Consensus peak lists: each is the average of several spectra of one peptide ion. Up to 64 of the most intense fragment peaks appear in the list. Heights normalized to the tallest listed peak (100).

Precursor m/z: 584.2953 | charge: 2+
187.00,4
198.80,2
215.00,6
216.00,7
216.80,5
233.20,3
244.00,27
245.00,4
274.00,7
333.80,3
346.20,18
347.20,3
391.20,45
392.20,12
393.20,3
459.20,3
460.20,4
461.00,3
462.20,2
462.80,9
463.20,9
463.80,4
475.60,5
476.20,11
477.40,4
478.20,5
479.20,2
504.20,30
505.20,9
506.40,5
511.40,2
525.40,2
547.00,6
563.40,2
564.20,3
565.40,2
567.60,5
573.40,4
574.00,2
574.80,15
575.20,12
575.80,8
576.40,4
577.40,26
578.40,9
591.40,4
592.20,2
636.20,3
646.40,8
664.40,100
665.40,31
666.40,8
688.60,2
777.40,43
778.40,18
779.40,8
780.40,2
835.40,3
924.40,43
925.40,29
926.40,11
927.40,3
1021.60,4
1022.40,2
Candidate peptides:
1) GWFISPFGEK [firm]
Modifications: none
Molecular formula: C58H78N12O14
Explained intensity: 71%
Bond coverage: 6 of 9
Interpreted peaks: 216.00 a2, 244.00 b2, 391.20 b3, 392.20 b3+i, 462.80 y8²⁺, 476.20 a4, 504.20 b4, 505.20 b4+i, 573.40 b5-H2O, 575.20 precursor-H2O²⁺, 577.40 y5, 578.40 y5+i, 591.40 b5, 646.40 y6-H2O, 664.40 y6, 665.40 y6+i, 777.40 y7, 778.40 y7+i, 835.40 b7, 924.40 y8, 925.40 y8+i, 1021.60 b9, 1022.40 b9+i

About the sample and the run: The material is from Danio rerio. MS/MS fragmentation: CID. Fragments were measured at unit resolution, so match them within 0.5 m/z.